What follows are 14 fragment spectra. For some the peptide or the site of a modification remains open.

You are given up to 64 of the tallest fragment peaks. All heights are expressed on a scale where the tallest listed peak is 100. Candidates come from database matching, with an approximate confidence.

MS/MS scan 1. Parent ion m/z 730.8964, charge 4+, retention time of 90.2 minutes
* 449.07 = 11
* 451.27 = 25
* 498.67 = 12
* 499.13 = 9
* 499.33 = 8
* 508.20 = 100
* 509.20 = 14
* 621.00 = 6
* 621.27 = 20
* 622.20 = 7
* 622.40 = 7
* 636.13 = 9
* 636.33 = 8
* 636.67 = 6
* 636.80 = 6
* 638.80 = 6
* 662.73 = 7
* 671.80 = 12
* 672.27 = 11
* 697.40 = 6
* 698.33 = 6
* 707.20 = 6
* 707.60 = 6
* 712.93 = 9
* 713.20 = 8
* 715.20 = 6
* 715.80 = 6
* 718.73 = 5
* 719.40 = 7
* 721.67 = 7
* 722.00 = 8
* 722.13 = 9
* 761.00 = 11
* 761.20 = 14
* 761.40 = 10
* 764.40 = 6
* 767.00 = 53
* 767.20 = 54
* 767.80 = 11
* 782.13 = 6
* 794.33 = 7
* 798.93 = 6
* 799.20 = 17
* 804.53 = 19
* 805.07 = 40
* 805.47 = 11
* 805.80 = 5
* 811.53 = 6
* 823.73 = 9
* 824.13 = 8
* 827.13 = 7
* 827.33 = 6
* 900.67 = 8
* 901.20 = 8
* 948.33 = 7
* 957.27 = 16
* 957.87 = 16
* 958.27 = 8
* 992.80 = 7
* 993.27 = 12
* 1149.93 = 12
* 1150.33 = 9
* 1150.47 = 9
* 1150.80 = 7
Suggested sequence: (+304.21)-STGEAFVQFASK(+114.03)EIAENALGK(+304.21) via the M+1 peak (0.40)
Fragment annotation: 508.20 is y2+; 451.27 is y1+; 621.27 is y3+; 957.27 is b14++; 509.20 is y2+ isotope; 671.80 is b10++; 993.27 is b15++; 1149.93 is b18++; 622.20 is y3+ isotope

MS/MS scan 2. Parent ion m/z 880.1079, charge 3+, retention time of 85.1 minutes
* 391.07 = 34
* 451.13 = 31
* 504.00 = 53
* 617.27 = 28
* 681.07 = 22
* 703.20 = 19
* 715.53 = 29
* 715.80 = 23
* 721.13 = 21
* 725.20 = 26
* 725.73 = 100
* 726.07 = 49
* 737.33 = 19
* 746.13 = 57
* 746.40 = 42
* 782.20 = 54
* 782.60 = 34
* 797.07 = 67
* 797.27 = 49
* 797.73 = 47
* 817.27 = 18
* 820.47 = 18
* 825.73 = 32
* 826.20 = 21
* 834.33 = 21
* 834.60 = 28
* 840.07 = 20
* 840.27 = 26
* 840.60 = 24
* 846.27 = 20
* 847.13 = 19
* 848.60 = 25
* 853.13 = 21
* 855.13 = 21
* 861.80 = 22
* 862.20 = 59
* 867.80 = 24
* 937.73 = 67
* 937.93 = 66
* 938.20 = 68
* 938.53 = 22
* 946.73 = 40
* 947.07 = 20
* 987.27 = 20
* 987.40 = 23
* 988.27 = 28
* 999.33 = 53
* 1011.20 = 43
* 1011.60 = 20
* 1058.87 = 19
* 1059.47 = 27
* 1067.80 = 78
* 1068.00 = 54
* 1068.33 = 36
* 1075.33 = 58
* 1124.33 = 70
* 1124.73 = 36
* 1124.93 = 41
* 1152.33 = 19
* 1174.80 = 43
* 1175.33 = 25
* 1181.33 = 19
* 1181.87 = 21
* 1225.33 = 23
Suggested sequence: (+304.21)-DYFEEYGK(+114.03)IDTIEIITDR (0.90)
Calculated monoisotopic mass: 2637.3022 Da
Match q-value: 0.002
Organism: Homo sapiens
Fragment annotation: 725.73 is b8++; 1067.80 is b14++; 1124.33 is b15++; 1075.33 is y9+; 746.13 is y6+; 782.20 is b9++; 504.00 is y4+; 1011.20 is b13++; 1174.80 is b16++; 946.73 is b12++; 391.07 is y3+; 825.73 is y13++; 988.27 is b5+; 617.27 is y5+; 840.27 is b10++; 715.80 is y11++; 1058.87 is b14-H2O++

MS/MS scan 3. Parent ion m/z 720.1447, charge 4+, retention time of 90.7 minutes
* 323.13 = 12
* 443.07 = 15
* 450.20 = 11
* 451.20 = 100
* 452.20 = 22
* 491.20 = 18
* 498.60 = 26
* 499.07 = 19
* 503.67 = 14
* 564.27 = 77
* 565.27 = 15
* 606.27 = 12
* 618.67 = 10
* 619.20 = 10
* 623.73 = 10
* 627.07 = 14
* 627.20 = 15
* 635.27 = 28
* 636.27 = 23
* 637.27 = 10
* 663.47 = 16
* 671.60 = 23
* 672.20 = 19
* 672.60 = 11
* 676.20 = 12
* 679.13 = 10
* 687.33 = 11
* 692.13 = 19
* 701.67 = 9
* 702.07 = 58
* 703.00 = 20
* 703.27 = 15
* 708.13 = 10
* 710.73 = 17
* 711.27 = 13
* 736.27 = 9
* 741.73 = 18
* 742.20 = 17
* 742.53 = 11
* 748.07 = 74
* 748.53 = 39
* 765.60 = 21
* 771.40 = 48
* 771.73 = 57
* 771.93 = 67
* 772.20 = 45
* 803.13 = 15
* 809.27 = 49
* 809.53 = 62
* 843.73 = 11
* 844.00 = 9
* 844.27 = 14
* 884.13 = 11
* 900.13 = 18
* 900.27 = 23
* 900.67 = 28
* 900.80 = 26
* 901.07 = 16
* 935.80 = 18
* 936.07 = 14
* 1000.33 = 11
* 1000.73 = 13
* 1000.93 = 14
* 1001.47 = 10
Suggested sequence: (+304.21)-STGEAFVQFASQEIAEK(+114.03)ALK(+304.21) via the M+1 peak (0.40)
Fragment annotation: 451.20 is y1+; 564.27 is y2+; 900.67 is b14++; 635.27 is y3+; 452.20 is y1+ isotope; 935.80 is b15++; 565.27 is y2+ isotope; 1000.73 is b16++; 843.73 is b13++; 679.13 is b4+

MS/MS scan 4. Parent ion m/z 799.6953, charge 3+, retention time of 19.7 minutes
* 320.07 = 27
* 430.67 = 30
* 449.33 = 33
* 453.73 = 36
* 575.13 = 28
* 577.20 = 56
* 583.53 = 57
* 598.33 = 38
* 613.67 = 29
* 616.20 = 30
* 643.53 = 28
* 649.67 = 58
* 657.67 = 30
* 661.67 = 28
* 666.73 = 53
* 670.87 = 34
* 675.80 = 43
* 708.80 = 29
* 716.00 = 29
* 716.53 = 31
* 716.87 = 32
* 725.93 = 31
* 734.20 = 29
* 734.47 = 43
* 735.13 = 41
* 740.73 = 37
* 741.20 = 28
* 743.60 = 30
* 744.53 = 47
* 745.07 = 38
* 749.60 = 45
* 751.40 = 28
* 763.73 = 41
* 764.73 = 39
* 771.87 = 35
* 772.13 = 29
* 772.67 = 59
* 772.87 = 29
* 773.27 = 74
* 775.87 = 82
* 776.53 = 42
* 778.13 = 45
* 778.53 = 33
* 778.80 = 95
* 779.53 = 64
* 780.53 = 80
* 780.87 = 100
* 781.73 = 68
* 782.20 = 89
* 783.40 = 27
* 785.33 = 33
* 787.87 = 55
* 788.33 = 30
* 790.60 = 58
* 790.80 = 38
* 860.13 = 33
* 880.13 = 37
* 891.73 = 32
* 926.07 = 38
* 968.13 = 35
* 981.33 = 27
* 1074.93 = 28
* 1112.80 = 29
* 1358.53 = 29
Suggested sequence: (+304.21)-GSR(+0.98)GGSGGSYGGGGSGGGYGGGSGSR (0.40)
Fragment annotation: 772.67 is b16++; 577.20 is y7+; 968.13 is b21++; 449.33 is b2+; 743.60 is b15++; 613.67 is y16++; 643.53 is b12++; 981.33 is y12-NH3+

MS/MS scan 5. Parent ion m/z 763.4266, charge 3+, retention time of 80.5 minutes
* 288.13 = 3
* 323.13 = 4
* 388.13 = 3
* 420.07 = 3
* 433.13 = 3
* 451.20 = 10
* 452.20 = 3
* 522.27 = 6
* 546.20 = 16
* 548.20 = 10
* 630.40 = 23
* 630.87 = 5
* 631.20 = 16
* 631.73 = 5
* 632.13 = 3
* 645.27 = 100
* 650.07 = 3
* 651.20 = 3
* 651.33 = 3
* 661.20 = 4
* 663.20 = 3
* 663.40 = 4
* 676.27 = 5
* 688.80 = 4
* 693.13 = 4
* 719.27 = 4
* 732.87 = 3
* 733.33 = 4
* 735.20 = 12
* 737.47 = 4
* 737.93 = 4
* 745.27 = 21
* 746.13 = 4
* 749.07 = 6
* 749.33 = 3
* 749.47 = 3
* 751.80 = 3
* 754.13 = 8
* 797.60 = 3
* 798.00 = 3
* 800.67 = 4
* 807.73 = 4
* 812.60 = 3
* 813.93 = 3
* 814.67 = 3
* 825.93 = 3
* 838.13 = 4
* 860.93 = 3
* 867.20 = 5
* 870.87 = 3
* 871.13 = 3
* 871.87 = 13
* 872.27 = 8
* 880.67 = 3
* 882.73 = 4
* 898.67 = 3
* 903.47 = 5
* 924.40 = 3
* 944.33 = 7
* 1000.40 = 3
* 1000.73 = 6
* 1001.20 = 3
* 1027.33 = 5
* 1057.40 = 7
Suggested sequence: (+304.21)-QLPPN(+0.98)GDPNFK(+114.03)LFIIR (0.90)
Calculated monoisotopic mass: 2287.2537 Da
Organism: Homo sapiens
Fragment annotation: 546.20 is b2+; 871.87 is y14++; 548.20 is y4+; 903.47 is y6+; 1027.33 is b7+; 688.80 is y10++; 661.20 is y5+; 433.13 is b1+; 288.13 is y2+

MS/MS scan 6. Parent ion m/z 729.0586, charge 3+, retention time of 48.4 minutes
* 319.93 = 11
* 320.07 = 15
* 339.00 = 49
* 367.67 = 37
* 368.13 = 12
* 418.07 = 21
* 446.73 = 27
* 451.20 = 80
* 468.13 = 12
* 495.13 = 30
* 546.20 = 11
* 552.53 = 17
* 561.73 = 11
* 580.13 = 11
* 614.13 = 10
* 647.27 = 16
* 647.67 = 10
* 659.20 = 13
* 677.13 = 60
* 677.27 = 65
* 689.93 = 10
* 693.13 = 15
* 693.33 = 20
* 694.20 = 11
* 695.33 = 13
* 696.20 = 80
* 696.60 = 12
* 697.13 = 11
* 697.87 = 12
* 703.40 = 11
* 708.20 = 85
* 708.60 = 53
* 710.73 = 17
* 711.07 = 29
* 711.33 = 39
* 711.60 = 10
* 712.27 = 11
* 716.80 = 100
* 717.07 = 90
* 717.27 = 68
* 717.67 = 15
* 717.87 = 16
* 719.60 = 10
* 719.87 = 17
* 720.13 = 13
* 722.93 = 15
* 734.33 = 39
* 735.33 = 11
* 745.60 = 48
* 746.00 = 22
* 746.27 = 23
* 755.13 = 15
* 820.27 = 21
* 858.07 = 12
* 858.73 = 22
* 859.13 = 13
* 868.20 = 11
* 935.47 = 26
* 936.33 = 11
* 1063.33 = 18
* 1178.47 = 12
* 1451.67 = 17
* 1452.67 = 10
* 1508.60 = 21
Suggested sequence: (+304.21)-IQFK(+114.03)QDDGTGPEK(+304.21) (0.90)
Calculated monoisotopic mass: 2184.1560 Da
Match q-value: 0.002
Organism: Homo sapiens
Fragment annotation: 451.20 is y1+; 717.27 is b9-H2O++ or y4-NH3+; 677.27 is y3+; 339.00 is y3++; 734.33 is y4+; 367.67 is y4++; 495.13 is y7-H2O++; 446.73 is y6++; 935.47 is b4+; 418.07 is b1+ or y5++; 1508.60 is b10+; 820.27 is y11++; 693.33 is b3+; 1451.67 is b9+; 647.27 is b7++; 722.93 is p-H2O+++; 468.13 is b4++; 1178.47 is b6+; 580.13 is y2+; 546.20 is b2+; 735.33 is y4+ isotope; 936.33 is b4+ isotope; 694.20 is b3+ isotope; 561.73 is y8++; 1452.67 is b9+ isotope

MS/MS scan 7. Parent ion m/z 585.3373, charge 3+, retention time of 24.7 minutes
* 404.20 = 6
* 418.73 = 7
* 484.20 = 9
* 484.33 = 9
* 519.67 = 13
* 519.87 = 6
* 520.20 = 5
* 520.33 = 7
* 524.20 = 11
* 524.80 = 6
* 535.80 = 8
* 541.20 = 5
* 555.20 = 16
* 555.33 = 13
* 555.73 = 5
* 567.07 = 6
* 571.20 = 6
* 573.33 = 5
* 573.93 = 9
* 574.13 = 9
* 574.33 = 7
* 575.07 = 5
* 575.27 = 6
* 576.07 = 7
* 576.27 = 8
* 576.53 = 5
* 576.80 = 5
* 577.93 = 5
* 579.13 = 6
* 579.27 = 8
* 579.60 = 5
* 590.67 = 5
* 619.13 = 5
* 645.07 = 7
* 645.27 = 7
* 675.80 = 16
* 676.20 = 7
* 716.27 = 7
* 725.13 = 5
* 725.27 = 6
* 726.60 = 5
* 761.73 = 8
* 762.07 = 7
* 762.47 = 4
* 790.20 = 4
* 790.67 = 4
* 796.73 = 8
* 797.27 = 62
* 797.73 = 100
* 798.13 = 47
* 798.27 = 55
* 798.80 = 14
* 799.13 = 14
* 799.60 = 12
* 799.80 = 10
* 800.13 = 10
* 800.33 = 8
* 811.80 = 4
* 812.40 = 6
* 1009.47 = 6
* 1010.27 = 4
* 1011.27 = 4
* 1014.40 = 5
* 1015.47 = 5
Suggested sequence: (+304.21)-VK(+304.21)MAAAGGGGGGGR (0.85)
Calculated monoisotopic mass: 1752.9914 Da
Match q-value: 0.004
Organism: Homo sapiens
Fragment annotation: 555.20 is b5++; 675.80 is y13++; 519.67 is b4++; 573.93 is y8+; 484.33 is b3++; 761.73 is b12++; 716.27 is y10+; 645.07 is y9+; 404.20 is b1+

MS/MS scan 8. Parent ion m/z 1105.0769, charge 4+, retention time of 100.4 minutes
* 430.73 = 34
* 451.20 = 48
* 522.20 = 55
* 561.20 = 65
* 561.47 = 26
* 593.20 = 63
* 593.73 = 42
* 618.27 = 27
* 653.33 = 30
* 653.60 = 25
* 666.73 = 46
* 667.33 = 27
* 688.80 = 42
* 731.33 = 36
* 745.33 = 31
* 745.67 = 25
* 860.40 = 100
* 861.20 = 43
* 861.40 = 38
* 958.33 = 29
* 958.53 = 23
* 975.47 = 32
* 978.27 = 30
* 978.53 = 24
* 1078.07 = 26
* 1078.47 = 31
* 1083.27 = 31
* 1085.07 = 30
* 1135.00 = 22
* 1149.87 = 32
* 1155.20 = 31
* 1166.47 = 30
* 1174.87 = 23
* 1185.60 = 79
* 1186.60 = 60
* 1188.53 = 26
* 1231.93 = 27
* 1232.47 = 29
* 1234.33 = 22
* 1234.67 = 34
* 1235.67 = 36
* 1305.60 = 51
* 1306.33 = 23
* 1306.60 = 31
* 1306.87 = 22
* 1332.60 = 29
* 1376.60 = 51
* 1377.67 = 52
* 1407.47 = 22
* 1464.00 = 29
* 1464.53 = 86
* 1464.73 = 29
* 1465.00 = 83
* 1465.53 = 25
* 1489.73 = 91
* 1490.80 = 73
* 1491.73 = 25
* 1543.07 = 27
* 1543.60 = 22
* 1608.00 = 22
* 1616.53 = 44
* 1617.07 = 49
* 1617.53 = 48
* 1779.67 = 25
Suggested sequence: (+304.21)-ALELLNYLAALNDDGDLTELGSM(+15.99)MAEFPLDPQLAK(+304.21) via the M+1 peak (0.50); (+304.21)-ALELLNYLAALNDDGDLTELGSMM(+15.99)AEFPLDPQLAK(+304.21) via the M+1 peak (0.35)
Organism: Homo sapiens
Fragment annotation, assuming the first: 860.40 is y5+; 1489.73 is b11+; 1464.53 is y24++; 1185.60 is y8+; 1490.80 is b11+ isotope; 593.20 is y8++; 1186.60 is y8+ isotope; 522.20 is y2+; 1377.67 is b23++; 1305.60 is b9+; 1376.60 is b10+; 451.20 is y1+; 666.73 is y9++; 1616.53 is b27++; 731.33 is b4+; 430.73 is y5++; 1234.67 is b8+; 975.47 is y6+; 1149.87 is y18++; 745.33 is y4-H2O+; 1166.47 is b19-H2O++ or b19-NH3++; 1332.60 is y9+; 1543.07 is b26++; 618.27 is b3+; 1231.93 is b20++; 1174.87 is b19++; 958.53 is b6+; 1407.47 is y23++

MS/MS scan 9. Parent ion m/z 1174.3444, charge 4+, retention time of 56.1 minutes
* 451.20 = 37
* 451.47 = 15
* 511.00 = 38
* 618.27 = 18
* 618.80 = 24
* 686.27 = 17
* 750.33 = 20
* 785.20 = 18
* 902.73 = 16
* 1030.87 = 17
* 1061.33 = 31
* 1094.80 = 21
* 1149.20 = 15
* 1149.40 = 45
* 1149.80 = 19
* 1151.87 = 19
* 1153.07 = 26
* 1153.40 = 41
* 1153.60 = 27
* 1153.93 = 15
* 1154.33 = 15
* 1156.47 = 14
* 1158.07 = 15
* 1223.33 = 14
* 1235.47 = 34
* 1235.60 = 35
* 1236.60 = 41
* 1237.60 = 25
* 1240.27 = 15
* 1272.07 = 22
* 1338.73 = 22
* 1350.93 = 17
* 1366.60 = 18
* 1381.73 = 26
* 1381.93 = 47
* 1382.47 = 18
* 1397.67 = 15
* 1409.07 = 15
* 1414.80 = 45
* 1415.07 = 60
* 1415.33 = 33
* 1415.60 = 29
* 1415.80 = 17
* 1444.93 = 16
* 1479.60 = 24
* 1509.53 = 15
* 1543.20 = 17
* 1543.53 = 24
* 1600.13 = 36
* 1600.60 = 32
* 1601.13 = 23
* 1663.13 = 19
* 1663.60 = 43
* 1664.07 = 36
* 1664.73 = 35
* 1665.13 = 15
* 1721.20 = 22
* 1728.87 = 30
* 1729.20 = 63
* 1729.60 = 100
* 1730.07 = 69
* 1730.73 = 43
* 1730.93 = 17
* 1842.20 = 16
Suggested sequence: (+304.21)-TQHEEFVTSLAQQQQQQQQQQQQLQMPQMEAEVK(+304.21) via the M+3 peak (0.45); (+304.21)-TQ(+0.98)HEEFVTSLAQQQQQQQQQQQQLQMPQMEAEVK(+304.21) via the M+2 peak (0.05); (+304.21)-TQHEEFVTSLAQQ(+0.98)QQQQQQQQQQLQMPQMEAEVK(+304.21) via the M+2 peak (0.05); (+304.21)-TQHEEFVTSLAQ(+0.98)QQQQQQQQQQQLQMPQMEAEVK(+304.21) via the M+2 peak (0.05)
Fragment annotation, assuming the first: 1729.20 is b26++; 1415.07 is b21++; 1663.60 is b25++; 451.20 is y1+; 1235.60 is y8+; 1094.80 is b16++; 750.33 is y4+; 618.27 is y8++; 1366.60 is y9+; 1543.20 is b23++; 1350.93 is b20++; 1030.87 is b15++; 902.73 is b13++; 1444.93 is y21++

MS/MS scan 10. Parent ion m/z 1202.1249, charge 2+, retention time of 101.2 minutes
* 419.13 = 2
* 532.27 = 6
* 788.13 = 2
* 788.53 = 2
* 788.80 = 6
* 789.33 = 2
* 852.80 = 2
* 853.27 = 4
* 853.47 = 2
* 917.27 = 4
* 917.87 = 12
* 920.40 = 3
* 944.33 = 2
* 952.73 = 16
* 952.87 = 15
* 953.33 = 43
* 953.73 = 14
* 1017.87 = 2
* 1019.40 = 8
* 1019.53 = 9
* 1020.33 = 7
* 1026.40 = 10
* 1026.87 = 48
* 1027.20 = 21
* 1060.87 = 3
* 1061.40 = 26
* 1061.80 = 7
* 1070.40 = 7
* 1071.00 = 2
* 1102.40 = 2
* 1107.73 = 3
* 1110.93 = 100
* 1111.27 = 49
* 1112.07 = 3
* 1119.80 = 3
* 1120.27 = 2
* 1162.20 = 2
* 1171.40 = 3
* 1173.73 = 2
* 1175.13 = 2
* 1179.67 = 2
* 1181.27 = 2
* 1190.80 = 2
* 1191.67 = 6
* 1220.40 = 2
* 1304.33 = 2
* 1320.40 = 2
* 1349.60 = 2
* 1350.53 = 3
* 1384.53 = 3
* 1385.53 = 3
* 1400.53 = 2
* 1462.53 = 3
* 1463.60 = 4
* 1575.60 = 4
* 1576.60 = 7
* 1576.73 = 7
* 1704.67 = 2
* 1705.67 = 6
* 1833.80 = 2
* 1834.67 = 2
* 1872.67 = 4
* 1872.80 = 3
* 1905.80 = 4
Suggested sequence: (+304.21)-NLPQYVSNELLEEAFSVF (0.90)
Calculated monoisotopic mass: 2402.2330 Da
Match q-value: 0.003
Organism: Homo sapiens
Fragment annotation: 1019.53 is b6+; 532.27 is b2+; 920.40 is b5+; 1462.53 is b10+; 1384.53 is y12+; 1834.67 is b13+ isotope; 1349.60 is b9+; 1833.80 is b13+; 419.13 is b1+

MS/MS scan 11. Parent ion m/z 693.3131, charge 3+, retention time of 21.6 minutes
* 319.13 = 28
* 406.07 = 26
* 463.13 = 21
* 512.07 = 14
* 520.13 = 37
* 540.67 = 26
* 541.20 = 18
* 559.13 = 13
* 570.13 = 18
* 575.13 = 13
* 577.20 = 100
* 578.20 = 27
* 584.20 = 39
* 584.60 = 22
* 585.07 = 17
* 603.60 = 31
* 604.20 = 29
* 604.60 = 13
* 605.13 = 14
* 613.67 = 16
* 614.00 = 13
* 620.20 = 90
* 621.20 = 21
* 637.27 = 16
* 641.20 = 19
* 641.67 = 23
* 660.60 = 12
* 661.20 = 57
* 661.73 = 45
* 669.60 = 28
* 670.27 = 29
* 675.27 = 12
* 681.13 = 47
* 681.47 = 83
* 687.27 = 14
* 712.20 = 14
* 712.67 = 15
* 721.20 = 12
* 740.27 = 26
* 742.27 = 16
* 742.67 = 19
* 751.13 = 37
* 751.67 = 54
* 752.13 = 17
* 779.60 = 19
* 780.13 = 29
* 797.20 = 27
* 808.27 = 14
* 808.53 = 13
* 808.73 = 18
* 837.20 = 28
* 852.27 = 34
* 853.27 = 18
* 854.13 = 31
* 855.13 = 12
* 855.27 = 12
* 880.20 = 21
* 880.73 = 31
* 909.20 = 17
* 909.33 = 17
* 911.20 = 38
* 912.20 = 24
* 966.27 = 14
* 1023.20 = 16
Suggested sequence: (+304.21)-GGSGGS(-18.01)YGGGGSGGGYGGGSGSR (0.65); (+304.21)-GGS(-18.01)GGSYGGGGSGGGYGGGSGSR (0.20)
Organism: Homo sapiens
Fragment annotation, assuming the first: 577.20 is y7+; 620.20 is b5+; 751.67 is b16++; 584.20 is b12++; 911.20 is y11+; 520.13 is y6+; 852.27 is b7+; 854.13 is y10+; 880.73 is b20++; 837.20 is y10-NH3+ or b19++; 669.60 is b15++; 319.13 is y3+; 578.20 is y7+ isotope; 797.20 is y9+; 406.07 is y4+; 540.67 is b11++; 740.27 is y8+; 912.20 is y11+ isotope; 621.20 is b5+ isotope; 463.13 is y5+; 641.20 is b14++; 853.27 is b7+ isotope; 909.33 is b8+; 613.67 is y16++; 808.27 is b18++; 966.27 is b9+; 559.13 is y7-H2O+; 855.13 is y10+ isotope

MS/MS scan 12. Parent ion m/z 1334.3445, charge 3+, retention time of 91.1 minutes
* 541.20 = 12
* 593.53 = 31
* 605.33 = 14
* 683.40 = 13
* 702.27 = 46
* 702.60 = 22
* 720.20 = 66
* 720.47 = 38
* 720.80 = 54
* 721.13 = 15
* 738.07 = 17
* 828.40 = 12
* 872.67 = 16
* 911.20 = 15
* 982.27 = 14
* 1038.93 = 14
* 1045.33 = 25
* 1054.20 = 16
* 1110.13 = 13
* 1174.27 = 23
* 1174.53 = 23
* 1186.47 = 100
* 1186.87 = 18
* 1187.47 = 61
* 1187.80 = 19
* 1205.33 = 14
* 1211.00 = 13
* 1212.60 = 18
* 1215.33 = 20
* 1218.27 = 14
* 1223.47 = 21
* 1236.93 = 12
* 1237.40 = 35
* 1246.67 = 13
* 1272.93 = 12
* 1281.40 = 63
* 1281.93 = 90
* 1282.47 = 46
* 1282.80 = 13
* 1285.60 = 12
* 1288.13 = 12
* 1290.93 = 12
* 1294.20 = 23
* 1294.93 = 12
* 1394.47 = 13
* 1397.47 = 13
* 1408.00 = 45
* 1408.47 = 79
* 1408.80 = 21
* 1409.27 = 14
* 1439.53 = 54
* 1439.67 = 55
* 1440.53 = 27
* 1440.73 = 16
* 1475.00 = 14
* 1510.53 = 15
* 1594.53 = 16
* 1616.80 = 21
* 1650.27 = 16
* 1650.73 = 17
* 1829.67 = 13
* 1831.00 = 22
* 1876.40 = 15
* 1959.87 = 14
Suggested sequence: (+304.21)-AGVEAAAEVAATEIK(+114.03)MEEESGAPGVPSGNGAPGPK(+304.21) (0.40)
Fragment annotation: 1281.93 is b22++; 1408.47 is b25++; 720.20 is y13++; 702.27 is y4+; 593.53 is y10++; 1174.53 is b19++; 1650.73 is b31++; 738.07 is b13++; 605.33 is y3+; 1218.27 is b20++; 1246.67 is b21++; 1110.13 is b18++

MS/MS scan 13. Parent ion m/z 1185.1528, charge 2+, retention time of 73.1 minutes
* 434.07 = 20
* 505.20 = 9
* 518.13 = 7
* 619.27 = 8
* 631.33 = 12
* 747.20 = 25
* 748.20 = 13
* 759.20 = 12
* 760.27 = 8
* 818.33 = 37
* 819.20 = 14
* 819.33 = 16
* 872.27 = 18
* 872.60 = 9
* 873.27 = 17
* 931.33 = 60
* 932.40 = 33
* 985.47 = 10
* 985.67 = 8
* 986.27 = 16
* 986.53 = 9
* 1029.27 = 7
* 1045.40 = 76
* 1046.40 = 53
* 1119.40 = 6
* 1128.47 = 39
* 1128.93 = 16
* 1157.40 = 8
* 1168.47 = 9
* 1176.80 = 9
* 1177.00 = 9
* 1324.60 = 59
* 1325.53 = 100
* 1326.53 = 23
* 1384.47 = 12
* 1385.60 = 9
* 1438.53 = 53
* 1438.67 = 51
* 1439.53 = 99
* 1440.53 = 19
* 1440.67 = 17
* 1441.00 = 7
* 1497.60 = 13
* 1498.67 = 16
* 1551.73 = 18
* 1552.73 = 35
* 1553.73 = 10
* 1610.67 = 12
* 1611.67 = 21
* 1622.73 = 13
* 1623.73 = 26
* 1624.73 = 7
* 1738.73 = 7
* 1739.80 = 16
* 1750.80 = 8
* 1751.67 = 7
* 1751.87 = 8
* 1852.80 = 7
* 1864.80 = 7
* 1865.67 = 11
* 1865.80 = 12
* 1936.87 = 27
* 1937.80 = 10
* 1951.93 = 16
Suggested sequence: (+304.21)-EANQAINPK(+114.03)LLQLVEDR (0.90)
Calculated monoisotopic mass: 2368.2923 Da
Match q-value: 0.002
Organism: Homo sapiens
Fragment annotation: 1045.40 is b7+; 931.33 is b6+; 1324.60 is y10+; 1046.40 is b7+ isotope; 1438.53 is y11+; 818.33 is b5+; 932.40 is b6+ isotope; 747.20 is b4+; 434.07 is b1+; 1551.73 is y12+; 872.27 is y7+; 819.20 is b5+ isotope; 1497.60 is b10+; 748.20 is b4+ isotope; 1622.73 is y13+; 1384.47 is b9+; 1610.67 is b11+; 631.33 is y5+; 759.20 is y6+; 985.47 is y8+; 1385.60 is b9+ isotope; 505.20 is b2+; 1177.00 is p-NH3++; 619.27 is b3+; 1750.80 is y14+; 1864.80 is y15+; 1751.67 is y14+ isotope; 518.13 is y4+; 1738.73 is b12+

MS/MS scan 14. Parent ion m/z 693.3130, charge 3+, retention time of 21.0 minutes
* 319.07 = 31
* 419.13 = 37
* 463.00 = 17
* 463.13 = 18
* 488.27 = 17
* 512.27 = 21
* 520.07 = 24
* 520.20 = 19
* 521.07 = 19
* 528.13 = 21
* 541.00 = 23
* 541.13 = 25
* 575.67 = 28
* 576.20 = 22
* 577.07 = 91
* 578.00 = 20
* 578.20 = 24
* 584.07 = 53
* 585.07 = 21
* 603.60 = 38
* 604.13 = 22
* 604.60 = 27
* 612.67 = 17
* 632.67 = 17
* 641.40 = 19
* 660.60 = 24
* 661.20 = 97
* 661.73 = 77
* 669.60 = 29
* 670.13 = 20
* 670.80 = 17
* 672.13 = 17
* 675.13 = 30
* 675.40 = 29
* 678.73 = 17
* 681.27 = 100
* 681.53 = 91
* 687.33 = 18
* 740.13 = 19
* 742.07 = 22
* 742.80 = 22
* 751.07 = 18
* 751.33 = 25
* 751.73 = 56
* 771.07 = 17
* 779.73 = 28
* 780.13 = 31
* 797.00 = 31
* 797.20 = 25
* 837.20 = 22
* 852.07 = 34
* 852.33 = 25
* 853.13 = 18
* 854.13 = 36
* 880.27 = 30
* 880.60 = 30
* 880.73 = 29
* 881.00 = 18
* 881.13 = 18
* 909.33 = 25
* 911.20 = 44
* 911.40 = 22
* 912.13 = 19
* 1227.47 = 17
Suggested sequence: (+304.21)-GGS(-18.01)GGSYGGGGSGGGYGGGSGSR (0.50); (+304.21)-GGSGGS(-18.01)YGGGGSGGGYGGGSGSR (0.30)
Fragment annotation, assuming the first: 577.07 is y7+; 751.73 is b16++; 584.07 is b12++; 911.20 is y11+; 603.60 is b13-H2O++; 419.13 is b2+; 854.13 is y10+; 852.07 is b7+; 319.07 is y3+; 797.00 is y9+; 880.60 is b20++; 669.60 is b15++; 779.73 is b17++; 909.33 is b8+; 520.07 is y6+; 837.20 is y10-NH3+ or b19++; 528.13 is y13++; 578.00 is y7+ isotope; 740.13 is y8+; 641.40 is b14++; 463.13 is y5+; 687.33 is p-H2O+++; 488.27 is b3+; 612.67 is b13++

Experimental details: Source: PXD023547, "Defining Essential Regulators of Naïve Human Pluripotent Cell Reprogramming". The sample is from Homo sapiens. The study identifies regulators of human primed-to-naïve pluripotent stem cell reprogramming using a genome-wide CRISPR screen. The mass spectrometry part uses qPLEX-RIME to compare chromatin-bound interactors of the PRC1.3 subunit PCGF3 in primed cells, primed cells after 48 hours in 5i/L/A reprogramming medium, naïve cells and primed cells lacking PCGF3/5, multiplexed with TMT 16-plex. Sample details: material: pluripotent stem cell chromatin; extract: anti-PCGF3+5 chromatin immunoprecipitation (RIME). Digested with trypsin. Recorded with CID fragmentation (instrument: Orbitrap Fusion Lumos). Fragment m/z values are accurate only to about 0.5.